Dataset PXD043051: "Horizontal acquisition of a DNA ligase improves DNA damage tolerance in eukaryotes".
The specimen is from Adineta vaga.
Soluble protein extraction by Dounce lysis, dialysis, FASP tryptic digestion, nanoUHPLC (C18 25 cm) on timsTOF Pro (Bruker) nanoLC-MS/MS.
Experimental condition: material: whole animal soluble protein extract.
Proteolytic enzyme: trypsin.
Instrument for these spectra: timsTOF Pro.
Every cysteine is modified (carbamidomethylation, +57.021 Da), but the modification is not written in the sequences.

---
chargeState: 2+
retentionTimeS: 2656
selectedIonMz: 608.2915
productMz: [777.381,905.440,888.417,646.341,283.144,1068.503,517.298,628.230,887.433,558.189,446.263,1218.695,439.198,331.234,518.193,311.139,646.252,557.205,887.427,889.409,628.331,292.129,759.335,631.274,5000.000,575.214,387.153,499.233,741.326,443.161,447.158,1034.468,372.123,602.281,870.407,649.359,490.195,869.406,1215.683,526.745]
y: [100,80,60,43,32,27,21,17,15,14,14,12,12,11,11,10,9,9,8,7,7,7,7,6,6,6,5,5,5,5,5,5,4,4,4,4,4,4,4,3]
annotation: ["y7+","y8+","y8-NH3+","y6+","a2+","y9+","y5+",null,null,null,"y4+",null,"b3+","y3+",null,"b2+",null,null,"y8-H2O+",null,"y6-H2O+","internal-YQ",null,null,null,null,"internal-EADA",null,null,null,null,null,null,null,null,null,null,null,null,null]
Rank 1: FYQMEADALK, 99%
Elemental formula: C55H82N12O17S; Calculated mass: 1214.5642 Da; Error: +3.5 ppm; Share of listed intensity explained: 71%; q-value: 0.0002; Neutral mass: 1214.568 Da; Order not fixed by the main ion series: A8-K10